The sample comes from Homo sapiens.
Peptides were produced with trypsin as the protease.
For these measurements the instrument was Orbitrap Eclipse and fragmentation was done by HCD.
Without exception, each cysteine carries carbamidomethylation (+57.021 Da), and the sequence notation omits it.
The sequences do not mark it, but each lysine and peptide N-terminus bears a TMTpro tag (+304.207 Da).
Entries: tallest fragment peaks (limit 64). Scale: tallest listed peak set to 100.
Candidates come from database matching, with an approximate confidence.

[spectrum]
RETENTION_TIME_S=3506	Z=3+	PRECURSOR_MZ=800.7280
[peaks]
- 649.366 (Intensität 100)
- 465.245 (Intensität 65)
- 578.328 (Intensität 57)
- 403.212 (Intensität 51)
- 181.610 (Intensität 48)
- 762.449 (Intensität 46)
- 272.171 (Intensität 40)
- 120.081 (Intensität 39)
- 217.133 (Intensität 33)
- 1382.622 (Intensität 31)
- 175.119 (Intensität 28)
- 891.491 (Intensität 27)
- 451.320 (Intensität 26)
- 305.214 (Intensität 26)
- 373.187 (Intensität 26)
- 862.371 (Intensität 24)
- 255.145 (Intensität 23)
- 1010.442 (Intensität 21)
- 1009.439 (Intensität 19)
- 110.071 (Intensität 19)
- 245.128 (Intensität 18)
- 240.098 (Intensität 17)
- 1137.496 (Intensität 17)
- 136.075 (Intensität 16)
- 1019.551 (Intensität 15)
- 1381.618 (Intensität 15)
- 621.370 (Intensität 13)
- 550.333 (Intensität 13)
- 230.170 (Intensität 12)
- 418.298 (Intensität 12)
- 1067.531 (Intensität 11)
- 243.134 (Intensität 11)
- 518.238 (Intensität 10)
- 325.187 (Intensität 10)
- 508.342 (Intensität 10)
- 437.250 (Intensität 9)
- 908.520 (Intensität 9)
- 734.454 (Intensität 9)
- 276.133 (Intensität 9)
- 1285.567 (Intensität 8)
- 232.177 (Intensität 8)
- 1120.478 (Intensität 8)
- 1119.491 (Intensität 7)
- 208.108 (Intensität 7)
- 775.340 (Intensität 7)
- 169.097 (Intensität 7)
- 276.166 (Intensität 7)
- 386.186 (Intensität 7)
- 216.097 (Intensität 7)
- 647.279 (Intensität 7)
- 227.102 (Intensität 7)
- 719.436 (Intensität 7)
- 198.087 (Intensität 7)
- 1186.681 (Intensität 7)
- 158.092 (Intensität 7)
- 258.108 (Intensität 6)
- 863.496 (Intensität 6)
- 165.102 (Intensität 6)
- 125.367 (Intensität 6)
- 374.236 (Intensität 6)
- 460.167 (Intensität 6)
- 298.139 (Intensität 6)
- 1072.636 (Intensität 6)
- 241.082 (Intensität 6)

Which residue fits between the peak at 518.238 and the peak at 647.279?
The spacing of 129.041 matches glutamate (E), whose residue mass is 129.043.

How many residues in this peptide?
Residues: 17.

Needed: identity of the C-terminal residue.
Arginine, i.e. R.

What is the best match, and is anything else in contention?
CLALEQPFQFSQEDMPR (very strong, 99%)

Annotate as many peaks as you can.
649.366  b3
465.245  b1
578.328  b2
403.212  y3
762.449  b4
272.171  y2
120.081  Imm-F
217.133  int PF-28
175.119  y1
891.491  b5
305.214  intact tag
373.187  int QPF
862.371  y7
255.145  y2-17
1010.442  y8+i
1009.439  y8
245.128  int PF
240.098  int EQ-18
1137.496  y9
1019.551  b6
1381.618  y11
621.370  a3
550.333  a2
243.134  int LE
518.238  y4
437.250  a1
734.454  a4
276.133  int FQ
1120.478  y9-17
1119.491  y9-18
775.340  y6
386.186  y3-17
216.097  int SQ
647.279  y5
198.087  int SQ-18
158.092  y1-17
258.108  int EQ
863.496  a5
460.167  int SQED

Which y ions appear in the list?
y1, y2, y3, y4, y5, y6, y7, y8, y9 and y11.